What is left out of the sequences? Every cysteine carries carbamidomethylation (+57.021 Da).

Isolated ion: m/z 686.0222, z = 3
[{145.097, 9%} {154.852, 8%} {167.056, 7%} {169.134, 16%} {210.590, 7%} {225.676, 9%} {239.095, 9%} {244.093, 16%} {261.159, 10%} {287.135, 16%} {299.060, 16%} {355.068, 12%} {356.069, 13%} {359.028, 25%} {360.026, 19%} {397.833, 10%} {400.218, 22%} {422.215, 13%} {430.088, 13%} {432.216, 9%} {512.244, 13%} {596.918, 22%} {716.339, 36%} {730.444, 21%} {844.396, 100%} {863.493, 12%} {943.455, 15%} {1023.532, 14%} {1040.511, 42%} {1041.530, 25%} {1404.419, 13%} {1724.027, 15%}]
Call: TANIIFLDQPVGAGFSYSR (0.90)
Calculated mass: 2055.0425 Da | Precursor mass error: +1.1 ppm | Bonds covered: 7 of 18 | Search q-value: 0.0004
Explained peaks:
[{145.097, 9%}[a2] {154.852, 8%}[?] {167.056, 7%}[?] {169.134, 16%}[?] {210.590, 7%}[?] {225.676, 9%}[?] {239.095, 9%}[?] {244.093, 16%}[internal DQ] {261.159, 10%}[internal IF] {287.135, 16%}[b3] {299.060, 16%}[?] {355.068, 12%}[?] {356.069, 13%}[?] {359.028, 25%}[?] {360.026, 19%}[?] {397.833, 10%}[?] {400.218, 22%}[b4] {422.215, 13%}[?] {430.088, 13%}[?] {432.216, 9%}[?] {512.244, 13%}[y4] {596.918, 22%}[?] {716.339, 36%}[y6] {730.444, 21%}[?] {844.396, 100%}[y8] {863.493, 12%}[?] {943.455, 15%}[y9] {1023.532, 14%}[?] {1040.511, 42%}[y10] {1041.530, 25%}[?] {1404.419, 13%}[?] {1724.027, 15%}[?]]

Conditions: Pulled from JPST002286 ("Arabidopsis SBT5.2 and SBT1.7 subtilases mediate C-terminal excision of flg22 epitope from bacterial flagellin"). The study sought Arabidopsis apoplastic proteases that cleave bacterial flagellin at the C-terminus of the flg22 epitope. Proteins secreted into submerged culture medium were separated by native two-dimensional electrophoresis, active gel pieces were found with a fluorescence-quenching substrate and identified by in-gel digestion proteomics. Flagellin digests made with medium from wild-type and subtilase mutant plants were compared, and the leaf apoplast proteome was compared with the submerged culture medium proteome. The proteins had been digested by trypsin. The fragmentation method was HCD, and the measurements were made on Q Exactive.